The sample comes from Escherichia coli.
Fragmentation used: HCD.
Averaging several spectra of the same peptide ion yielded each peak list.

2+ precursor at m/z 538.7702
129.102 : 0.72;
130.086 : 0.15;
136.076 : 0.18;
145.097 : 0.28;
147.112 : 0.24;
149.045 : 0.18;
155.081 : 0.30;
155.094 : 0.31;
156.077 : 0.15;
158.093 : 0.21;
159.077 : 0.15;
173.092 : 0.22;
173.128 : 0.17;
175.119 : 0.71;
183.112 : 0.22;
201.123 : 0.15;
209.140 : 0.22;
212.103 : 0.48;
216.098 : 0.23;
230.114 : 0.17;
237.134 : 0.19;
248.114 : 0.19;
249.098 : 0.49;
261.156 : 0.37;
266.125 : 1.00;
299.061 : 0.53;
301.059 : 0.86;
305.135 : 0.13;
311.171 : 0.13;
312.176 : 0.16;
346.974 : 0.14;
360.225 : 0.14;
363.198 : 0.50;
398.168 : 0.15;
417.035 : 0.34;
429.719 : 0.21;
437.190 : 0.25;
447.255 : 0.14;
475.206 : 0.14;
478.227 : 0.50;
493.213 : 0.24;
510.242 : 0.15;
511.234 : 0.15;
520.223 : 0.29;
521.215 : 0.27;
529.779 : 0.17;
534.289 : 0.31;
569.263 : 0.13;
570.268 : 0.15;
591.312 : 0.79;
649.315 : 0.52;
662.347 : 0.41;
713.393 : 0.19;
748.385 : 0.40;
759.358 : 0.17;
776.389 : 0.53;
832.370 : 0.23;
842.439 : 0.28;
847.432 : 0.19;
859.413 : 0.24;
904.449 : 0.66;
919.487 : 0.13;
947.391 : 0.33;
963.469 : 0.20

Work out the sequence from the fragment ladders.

Taking the precursor at m/z 538.7702 with its charge of 2+, we get a neutral mass of 1075.526 Da.

y ladder (C-terminus first), start = water + proton (19.018):
y1 175.119: +156.101 = R
y3 363.198: +188.079 = possibly G + M, or S + T (order not shown)
y4 478.227: +115.029 = D
y5 591.312: +113.085 = L/I
y6 662.347: +71.035 = A
y7 776.389: +114.042 = N
y8 847.432: +71.043 = A
y9 904.449: +57.017 = G
From the final y ion to the full peptide (MH+): 172.08 = possibly A + T (order not shown)

b ladder, read from the N-terminal end, beginning with a proton (1.007):
b2 173.092: +172.085 = possibly A + T (order not shown)
b3 230.114: +57.022 = G

These steps get as far as {172.085}GANALD{188.079}R, leaving the gaps open. I and L are not distinguished.

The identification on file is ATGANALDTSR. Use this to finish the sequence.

172.085 = AT (calculated 172.085)
188.079 = TS (calculated 188.080)
Total: 1075.526 Da calculated, 1075.526 Da from the precursor.

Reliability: firm
Peak identities: a2 (145.097); b2-H2O (155.081); y1-NH3 (158.093); b2 (173.092); y1 (175.119); b3-H2O (212.103); b3 (230.114); y3 (363.198); b5-NH3 (398.168); y4 (478.227); y5 (591.312); y6 (662.347); y7-NH3 (759.358); y7 (776.389); y8 (847.432); y9 (904.449)